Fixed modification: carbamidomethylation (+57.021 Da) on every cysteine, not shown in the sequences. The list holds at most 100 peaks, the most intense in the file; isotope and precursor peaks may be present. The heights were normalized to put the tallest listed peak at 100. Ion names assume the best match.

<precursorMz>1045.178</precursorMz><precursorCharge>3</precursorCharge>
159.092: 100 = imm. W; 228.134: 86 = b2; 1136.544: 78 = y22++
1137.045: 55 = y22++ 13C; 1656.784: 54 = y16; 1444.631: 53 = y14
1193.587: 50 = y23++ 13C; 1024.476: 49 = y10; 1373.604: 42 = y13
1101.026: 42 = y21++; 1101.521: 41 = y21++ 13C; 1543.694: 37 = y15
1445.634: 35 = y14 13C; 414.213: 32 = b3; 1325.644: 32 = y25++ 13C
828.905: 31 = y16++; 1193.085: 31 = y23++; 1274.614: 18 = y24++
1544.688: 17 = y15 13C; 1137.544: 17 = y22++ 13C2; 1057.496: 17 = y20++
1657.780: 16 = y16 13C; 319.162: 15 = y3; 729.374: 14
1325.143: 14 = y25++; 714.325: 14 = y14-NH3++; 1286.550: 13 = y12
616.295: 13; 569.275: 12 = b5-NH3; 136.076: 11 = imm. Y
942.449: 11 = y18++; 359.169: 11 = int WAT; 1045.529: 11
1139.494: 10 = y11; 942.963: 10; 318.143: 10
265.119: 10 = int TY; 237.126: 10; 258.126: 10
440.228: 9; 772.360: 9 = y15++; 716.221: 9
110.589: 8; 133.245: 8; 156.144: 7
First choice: LNWATYLASTENIIVASFDGRGSGYQGDK (near certain)
Mods: none
Formula: C139H209N37O46
Monoisotopic mass: 3132.5152 Da
Share of listed intensity explained: 90%
Protein match: Dipeptidyl peptidase 4 (DPP4, P27487)
Residues: 561-589
Observed mass: 3132.512 Da
Residues the ladder does not order: L1-N2, T10-E11, N12-I13, G20-Q26, G27-K29

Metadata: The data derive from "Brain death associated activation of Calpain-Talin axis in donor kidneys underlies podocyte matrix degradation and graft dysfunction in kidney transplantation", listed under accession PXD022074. The sample derives from Homo sapiens. Experimental condition: run type: fraction series; material: kidney cortex biopsy, pooled; fraction: gel slice 07. The proteins underwent trypsin digestion. The experiment used Q Exactive HF as its mass spectrometer.